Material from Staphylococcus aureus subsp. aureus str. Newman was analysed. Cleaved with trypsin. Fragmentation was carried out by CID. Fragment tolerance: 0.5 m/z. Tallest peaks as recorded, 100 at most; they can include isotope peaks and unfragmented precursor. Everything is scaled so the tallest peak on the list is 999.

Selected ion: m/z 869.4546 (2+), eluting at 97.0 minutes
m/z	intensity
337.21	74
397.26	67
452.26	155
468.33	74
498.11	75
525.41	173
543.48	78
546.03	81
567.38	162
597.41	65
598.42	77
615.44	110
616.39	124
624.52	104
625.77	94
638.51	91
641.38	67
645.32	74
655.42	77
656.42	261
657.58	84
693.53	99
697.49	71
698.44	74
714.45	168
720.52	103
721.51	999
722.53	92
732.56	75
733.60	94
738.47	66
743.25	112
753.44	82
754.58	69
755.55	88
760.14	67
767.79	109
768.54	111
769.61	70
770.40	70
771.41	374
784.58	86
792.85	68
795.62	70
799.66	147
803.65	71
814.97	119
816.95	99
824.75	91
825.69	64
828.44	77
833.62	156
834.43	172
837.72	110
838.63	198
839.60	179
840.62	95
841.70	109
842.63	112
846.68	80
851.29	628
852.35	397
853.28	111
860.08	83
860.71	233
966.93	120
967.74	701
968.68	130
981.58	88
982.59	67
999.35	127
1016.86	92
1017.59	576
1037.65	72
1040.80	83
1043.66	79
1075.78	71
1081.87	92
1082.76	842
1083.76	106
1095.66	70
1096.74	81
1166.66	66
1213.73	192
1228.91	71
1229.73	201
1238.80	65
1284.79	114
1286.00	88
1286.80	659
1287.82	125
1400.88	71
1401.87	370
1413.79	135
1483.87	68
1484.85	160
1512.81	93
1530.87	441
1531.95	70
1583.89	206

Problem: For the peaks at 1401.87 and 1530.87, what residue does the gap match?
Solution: The difference is 129.00, which corresponds to glutamate (E), residue mass 129.04.

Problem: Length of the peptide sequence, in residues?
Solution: 16 residues.

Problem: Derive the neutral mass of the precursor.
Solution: 1736.895 Da, obtained as 2 × (m/z − 1.00728).

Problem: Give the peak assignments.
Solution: y5 (525.41), y6 +V (624.52), y7 +P (721.51), y9 +VF (967.74), y10 +D (1082.76), y11 +F (1229.73), y11 2+ (615.44), y12 +G (1286.80), y13 +D (1401.87), y14 +E (1530.87), b3 +AK[+8.0142]E (337.21), b4 +D (452.26), b6 +GF (656.42), b7 +D (771.41), b9 +VF (1017.59), b11 +PV (1213.73), b12 +A (1284.79), b13 +E (1413.79), b14 +A (1484.85), b15 +V (1583.89), y14-H2O (1512.81), b7-H2O (753.44), precursor-H2O 2+ (860.71), b6 M+1 (657.58), y7 M+1 (722.53), y9 M+1 (968.68), y10 M+1 (1083.76), y12 M+1 (1287.82), y14 M+1 (1531.95)

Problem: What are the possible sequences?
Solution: AK[+8.0142]EDGFDVFPVAEAVK[+8.0142], probability 99%